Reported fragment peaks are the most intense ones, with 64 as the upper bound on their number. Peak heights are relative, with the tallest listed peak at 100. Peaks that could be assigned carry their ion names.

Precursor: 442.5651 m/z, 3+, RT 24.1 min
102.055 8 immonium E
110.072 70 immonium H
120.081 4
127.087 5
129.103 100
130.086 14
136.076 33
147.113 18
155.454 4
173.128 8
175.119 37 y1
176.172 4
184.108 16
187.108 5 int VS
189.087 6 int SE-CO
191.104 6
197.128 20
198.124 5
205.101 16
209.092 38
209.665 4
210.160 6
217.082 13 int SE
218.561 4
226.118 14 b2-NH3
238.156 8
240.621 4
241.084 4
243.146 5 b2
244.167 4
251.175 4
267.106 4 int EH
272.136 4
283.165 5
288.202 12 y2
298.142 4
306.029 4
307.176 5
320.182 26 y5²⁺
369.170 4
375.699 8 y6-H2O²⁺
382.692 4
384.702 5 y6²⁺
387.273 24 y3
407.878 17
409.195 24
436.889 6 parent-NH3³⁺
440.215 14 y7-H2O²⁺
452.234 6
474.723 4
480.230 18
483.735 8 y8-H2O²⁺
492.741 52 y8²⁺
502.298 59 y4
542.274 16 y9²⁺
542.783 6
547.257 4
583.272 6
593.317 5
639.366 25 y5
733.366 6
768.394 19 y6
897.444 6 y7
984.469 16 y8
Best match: NKVSEEHDVLR - 0.99
Molecular formula: C55H92N18O20; Error: -0.0 ppm; Matched intensity: 50%; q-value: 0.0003; Protein match: Hematopoietic lineage cell-specific protein (HCLS1, P14317); Residues: 59-69; Taxon: Homo sapiens; Observed mass: 1324.673 Da; Order not shown by the fragments: N1-K2

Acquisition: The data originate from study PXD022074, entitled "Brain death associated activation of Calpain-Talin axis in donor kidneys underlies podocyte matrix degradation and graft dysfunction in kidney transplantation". Source organism: Homo sapiens. Recorded for this sample: run type: fraction series; material: kidney cortex biopsy, pooled; fraction: gel slice 10. Proteolysis was carried out with trypsin. For these measurements the instrument was Q Exactive HF.